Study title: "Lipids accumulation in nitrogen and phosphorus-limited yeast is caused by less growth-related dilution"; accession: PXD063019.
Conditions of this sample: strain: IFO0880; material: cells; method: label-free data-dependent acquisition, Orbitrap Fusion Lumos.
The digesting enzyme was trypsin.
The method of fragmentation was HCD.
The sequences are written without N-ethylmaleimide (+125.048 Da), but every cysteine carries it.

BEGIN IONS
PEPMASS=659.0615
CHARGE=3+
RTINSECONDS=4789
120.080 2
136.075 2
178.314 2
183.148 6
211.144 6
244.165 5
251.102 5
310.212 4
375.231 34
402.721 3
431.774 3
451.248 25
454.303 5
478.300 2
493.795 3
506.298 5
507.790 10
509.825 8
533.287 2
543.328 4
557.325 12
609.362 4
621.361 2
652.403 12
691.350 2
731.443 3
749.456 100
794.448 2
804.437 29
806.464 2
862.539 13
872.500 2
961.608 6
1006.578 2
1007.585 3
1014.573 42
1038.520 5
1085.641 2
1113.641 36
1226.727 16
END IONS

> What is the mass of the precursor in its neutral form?
1974.163 Da, i.e. (m/z − 1.00728) × 3.

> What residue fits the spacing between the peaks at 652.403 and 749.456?
They sit 97.053 apart, and that matches proline (P) (residue mass 97.053).

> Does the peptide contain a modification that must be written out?
Nope.

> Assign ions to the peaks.
ion	m/z
y7	749.456
b10	1014.573
b11	1113.641
y7^2	375.231
b8	804.437
b9^2	451.248
b12	1226.727
y8	862.539
y6	652.403
b11^2	557.325
b10^2	507.790
y9	961.608
internal LP-28	183.148
internal LP	211.144
y4	454.303
internal PPTPL	506.298
y2	244.165
internal PLV	310.212
b8^2	402.721
y7-18	731.443
y8^2	431.774
b5	533.287
b7	691.350
a11	1085.641

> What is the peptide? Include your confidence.
GLHPQTGLPLVLPPTPLPK
ID confidence: secure, 99%

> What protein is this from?
RHTO0S03e12266g1_1 (RHTO0S_03e12266g, A0A061ATI4, Rhodotorula toruloides), residues 404 to 422 (not unique: other genes encoding it, 1).